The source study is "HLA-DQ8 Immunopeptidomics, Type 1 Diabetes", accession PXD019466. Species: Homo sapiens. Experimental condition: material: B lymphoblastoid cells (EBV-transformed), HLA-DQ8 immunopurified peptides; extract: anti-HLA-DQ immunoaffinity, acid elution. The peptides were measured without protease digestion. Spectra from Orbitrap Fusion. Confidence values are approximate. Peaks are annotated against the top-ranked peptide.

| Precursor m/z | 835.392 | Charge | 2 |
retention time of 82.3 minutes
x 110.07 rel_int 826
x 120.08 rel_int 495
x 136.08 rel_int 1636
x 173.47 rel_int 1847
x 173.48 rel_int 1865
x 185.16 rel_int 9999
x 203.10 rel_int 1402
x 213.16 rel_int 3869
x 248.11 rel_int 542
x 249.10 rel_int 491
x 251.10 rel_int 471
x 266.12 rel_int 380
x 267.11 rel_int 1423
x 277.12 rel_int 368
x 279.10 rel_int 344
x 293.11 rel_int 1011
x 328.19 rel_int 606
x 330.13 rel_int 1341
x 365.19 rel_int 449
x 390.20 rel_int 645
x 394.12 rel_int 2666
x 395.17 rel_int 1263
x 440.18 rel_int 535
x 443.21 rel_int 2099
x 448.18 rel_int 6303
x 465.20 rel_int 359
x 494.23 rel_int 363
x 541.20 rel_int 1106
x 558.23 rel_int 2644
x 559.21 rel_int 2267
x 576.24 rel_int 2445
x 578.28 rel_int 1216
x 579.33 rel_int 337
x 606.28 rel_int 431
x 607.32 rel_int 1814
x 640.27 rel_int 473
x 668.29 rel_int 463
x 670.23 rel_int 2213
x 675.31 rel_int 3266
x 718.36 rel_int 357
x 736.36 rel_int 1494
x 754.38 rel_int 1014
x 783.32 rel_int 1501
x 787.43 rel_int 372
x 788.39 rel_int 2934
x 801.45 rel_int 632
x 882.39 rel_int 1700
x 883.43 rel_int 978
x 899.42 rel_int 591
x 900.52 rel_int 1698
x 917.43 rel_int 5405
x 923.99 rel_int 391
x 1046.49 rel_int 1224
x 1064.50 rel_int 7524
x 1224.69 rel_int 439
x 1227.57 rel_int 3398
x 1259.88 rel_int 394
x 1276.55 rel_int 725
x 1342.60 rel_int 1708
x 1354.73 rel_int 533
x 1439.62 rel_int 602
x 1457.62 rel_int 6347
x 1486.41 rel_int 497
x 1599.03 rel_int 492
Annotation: 448.18: y3+ +HEY, 576.24: y4+ +Q, 675.31: y5+ +V, 788.39: y6+ +L, 917.43: y7+ +E, 1064.50: y8+ +F, 1227.57: y9+ +Y, 1342.60: y10+ +D, 1457.62: y11+ +D, 213.16: b2+ +LV, 328.19: b3+ +D, 443.21: b4+ +D, 606.28: b5+ +Y, 882.39: b7+ +FE, 293.11: y2-H2O+, 558.23: y4-H2O+, 559.21: y4-NH3+, 899.42: y7-H2O+, 1046.49: y8-H2O+, 1439.62: y11-H2O+, 185.16: a2+, 578.28: a5+, 249.10: HE-H2O internal, 251.10: DY-CO internal, 266.12: QH internal, 267.11: HE internal, 277.12: FE internal, 279.10: DY internal, 330.13: VDD internal, 365.19: VQH internal, 390.20: FEL internal, 394.12: DDY internal, 395.17: QHE internal, 440.18: YFE internal, 494.23: VQHE internal, 541.20: DDYF internal, 110.07: imm. H, 120.08: imm. F, 136.08: imm. Y
Rank 1: LVDDYFELVQHEY [99%]
PTMs: none
Calculated mass: 1668.7672 Da
Intensity explained: 78%
From protein: Tumor necrosis factor alpha-induced protein 3 (TNFAIP3, P21580)
Species: Homo sapiens
Residues whose order the peaks leave open: L1-V2, H11-Y13